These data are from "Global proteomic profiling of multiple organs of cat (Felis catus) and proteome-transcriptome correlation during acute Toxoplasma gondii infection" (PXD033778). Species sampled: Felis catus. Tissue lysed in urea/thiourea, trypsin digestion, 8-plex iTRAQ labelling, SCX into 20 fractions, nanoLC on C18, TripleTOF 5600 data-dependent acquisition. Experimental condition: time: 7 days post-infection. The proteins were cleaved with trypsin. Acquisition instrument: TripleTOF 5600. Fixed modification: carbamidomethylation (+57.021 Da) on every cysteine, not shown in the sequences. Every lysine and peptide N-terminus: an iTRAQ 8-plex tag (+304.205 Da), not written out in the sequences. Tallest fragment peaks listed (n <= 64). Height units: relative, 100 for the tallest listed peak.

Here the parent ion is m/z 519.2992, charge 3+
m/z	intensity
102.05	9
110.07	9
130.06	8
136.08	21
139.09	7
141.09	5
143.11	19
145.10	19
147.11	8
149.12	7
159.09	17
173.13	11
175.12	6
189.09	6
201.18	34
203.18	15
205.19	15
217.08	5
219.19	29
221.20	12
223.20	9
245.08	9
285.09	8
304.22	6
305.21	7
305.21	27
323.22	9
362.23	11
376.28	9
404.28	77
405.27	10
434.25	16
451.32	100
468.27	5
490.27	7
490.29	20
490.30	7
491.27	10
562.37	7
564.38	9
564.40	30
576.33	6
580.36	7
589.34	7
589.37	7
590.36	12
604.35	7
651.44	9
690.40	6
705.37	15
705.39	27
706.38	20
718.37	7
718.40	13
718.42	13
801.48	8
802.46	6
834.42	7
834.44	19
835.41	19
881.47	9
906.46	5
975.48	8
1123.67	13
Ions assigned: 451.32 y1 | 564.40 y2 | 651.44 y3 | 404.28 b1 | 590.36 b2 | 705.39 b3 | 834.44 b4 | 376.28 a1 | 562.37 a2 | 102.05 immonium E | 159.09 immonium W | 305.21 intact tag
Likeliest peptide: VWDEASLK - very strong, 99%
PTMs: only the fixed ones
Chemical formula: C57[13C]14H114N16[15N]2O20
Theoretical neutral mass: 1554.8867 Da
Precursor error: -7.0 ppm
Share of listed intensity explained: 38%
Protein: L-serine deaminase (SDSL, A0ABI7XTK5)
Species: Felis catus